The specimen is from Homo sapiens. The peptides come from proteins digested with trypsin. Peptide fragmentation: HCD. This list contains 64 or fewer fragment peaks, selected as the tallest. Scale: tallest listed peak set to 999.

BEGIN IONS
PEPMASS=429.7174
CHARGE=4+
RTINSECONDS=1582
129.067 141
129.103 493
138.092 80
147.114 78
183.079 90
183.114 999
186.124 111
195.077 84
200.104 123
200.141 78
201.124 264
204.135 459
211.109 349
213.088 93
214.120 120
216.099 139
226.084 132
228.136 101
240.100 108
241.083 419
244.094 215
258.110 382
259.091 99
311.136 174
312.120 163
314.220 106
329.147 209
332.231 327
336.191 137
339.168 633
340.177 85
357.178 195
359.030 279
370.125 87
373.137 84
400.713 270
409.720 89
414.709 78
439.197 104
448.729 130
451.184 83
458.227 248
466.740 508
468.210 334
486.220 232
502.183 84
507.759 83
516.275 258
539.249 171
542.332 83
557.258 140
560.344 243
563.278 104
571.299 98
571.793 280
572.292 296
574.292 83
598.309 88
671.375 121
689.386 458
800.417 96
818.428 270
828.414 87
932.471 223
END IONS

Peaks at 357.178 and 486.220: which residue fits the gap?
Peak-to-peak difference 129.042; matches glutamate (E), residue mass 129.043.

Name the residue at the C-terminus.
K, that is, lysine.

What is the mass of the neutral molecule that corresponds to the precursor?
1714.840 Da, i.e. (m/z − 1.00728) × 4.

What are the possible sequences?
{"EVQEAQVNEEEVKGK": 0.98}

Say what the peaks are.
129.103: y1-H2O
147.114: y1
186.124: y2-H2O
200.104: int AQ
200.141: int VQ-CO
201.124: a2
204.135: y2
211.109: b2-H2O
214.120: int VN
216.099: int NE-CO
226.084: int NE-H2O
228.136: int VQ
240.100: int QE-H2O
241.083: int EE-H2O
244.094: int NE
258.110: int QE
259.091: int EE
311.136: int QEA-H2O
314.220: y3-H2O
329.147: int QEA
332.231: y3
336.191: y6-H2O++
339.168: b3-H2O
357.178: b3
373.137: int NEE
400.713: y7-H2O++
409.720: y7++
458.227: y8-NH3++
466.740: y8++
468.210: b4-H2O
486.220: b4
502.183: int NEEE
507.759: y9-NH3++
516.275: y9++
539.249: b5-H2O
542.332: y5-H2O
557.258: b5
560.344: y5
571.299: y10-H2O++
571.793: y10-NH3++
572.292: y10-NH3++ M+1
671.375: y6-H2O
689.386: y6
800.417: y7-H2O
818.428: y7
932.471: y8

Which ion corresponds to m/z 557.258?
The annotation at m/z 557.258 is b5, which stands for the first 5 residues (EVQEA), charge 1+.

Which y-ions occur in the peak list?
y1, y2, y3, y5, y6, y7, y8 and y9.